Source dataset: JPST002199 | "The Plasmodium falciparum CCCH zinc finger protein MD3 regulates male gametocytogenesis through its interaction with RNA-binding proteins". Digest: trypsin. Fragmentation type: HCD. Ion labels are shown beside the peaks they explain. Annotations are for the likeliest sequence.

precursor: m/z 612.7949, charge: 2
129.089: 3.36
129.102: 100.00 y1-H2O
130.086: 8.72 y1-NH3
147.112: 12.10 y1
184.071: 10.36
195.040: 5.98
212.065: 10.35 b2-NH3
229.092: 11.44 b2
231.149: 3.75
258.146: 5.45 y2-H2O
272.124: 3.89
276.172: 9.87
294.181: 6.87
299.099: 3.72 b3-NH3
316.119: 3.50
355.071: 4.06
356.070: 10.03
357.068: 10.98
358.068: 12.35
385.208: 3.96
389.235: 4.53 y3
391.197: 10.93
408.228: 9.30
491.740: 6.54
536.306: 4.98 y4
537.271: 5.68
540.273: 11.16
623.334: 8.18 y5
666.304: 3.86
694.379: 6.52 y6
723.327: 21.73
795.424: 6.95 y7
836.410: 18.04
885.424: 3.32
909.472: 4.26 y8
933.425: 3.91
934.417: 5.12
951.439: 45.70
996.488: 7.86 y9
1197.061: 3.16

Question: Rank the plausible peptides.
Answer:
#1 NNSNTASFLEK | near certain, 99%

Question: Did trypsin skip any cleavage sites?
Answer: No, none.